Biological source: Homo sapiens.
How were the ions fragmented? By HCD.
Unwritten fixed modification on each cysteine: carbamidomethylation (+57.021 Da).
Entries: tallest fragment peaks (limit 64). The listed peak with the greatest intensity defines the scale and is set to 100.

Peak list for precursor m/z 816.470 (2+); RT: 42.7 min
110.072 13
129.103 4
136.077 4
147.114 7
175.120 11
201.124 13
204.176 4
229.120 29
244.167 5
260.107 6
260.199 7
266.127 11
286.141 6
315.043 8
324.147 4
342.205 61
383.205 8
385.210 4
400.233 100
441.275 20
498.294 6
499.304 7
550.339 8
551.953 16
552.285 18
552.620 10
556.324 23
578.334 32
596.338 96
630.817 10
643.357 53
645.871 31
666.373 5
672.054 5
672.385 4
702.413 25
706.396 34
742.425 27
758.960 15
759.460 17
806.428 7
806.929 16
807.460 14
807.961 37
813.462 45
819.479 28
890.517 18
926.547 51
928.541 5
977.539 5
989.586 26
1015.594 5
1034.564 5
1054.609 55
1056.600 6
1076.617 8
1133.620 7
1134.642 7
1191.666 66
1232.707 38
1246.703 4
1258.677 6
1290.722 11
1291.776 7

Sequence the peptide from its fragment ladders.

Precursor m/z = 816.470, charge = 2+, neutral mass = 1630.925 Da.

y series from the C-terminal end, starting value H2O + H+ (19.018):
y1 175.120: +156.102 = R
y3 400.233: +225.113 = a gap (could be P + Q, in either order)
y4 499.304: +99.071 = V
y5 556.324: +57.020 = G
y6 643.357: +87.033 = S
y7 742.425: +99.068 = V
y8 813.462: +71.037 = A
y9 926.547: +113.085 = L/I
y10 1054.609: +128.062 = Q
y11 1191.666: +137.057 = H
Final y -> MH+: 440.27 = residues left unassigned

From a start of one proton (1.007), the b ions read from the N-terminal end:
b2 229.120: +228.113 = a gap (could be D + L/I, or E + V, or M + P, in either order)
b3 342.205: +113.085 = L/I
b4 441.275: +99.070 = V
b5 578.334: +137.059 = H
b6 706.396: +128.062 = Q
b7 819.479: +113.083 = L/I
b8 890.517: +71.038 = A
b9 989.586: +99.069 = V
b10 1076.617: +87.031 = S
b(n) 1232.707: +156.090 = a gap (could be R, or G + V, in either order)
Going from the last b ion to the whole peptide (MH+ minus water): 381.22 = residues left unassigned

What the steps support is [228.113 Da]LVHQLAVSGV[225.113 Da]R; they leave the rest open. L is written for L/I.

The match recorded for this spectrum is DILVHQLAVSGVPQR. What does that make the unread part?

Gap 228.113 -> DI (228.111)
Gap 225.113 -> PQ (225.111)
Its calculated mass is 1630.915 Da, and the precursor gives 1630.925.

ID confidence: 99%
Ions assigned: H immonium (110.072), y1 (175.120), a2 (201.124), b2 (229.120), internal HQ (266.127), b3 (342.205), y3-NH3 (383.205), y3 (400.233), b4 (441.275), y4 (499.304), a5 (550.339), y5 (556.324), b5 (578.334), y11^2 (596.338), y6 (643.357), y12^2 (645.871), y13^2 (702.413), b6 (706.396), y7 (742.425), y14^2 (758.960), y14^2 iso1 (759.460), parent-H2O^2 (807.460), parent-NH3^2 (807.961), y8 (813.462), b7 (819.479), b8 (890.517), y9 (926.547), b9 (989.586), y10 (1054.609), b10 (1076.617), y11 (1191.666), b12 (1232.707)